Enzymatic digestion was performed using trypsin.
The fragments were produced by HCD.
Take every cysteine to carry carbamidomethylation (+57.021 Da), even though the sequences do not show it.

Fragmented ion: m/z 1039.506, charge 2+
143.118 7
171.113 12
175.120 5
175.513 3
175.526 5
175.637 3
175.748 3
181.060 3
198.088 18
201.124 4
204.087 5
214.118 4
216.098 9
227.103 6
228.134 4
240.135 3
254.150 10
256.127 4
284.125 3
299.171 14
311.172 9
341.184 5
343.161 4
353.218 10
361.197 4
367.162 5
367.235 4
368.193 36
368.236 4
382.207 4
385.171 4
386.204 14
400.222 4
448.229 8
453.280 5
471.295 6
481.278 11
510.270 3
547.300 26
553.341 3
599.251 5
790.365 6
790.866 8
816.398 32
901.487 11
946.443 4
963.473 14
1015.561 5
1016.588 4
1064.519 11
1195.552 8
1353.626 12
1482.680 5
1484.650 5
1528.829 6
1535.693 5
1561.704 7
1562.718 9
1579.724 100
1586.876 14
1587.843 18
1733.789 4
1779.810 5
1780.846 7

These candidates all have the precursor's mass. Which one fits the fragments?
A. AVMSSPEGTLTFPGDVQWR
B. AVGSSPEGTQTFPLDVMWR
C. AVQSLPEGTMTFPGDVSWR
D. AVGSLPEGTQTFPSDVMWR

AVQSLPEGTMTFPGDVSWR, listed as C. b and y ions that find a matching peak: 3 for A, 4 for B, 16 for C and 4 for D.

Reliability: very strong
Labelled peaks:
143.118  a2
171.113  b2
175.120  y1
198.088  int. QS-H2O
201.124  int. SL
216.098  int. QS
227.103  int. PE
228.134  int. VQ
284.125  int. PEG
299.171  b3
361.197  y2
368.193  b4-H2O
385.171  int. PEGT
386.204  b4
448.229  y3
481.278  b5-H2O
547.300  y4
790.365  y14(2+)
790.866  y14(2+) 13C
816.398  y7
946.443  y8-NH3
963.473  y8
1064.519  y9
1195.552  y10
1353.626  y12
1482.680  y13
1561.704  y14-H2O
1562.718  y14-NH3
1579.724  y14
1779.810  y16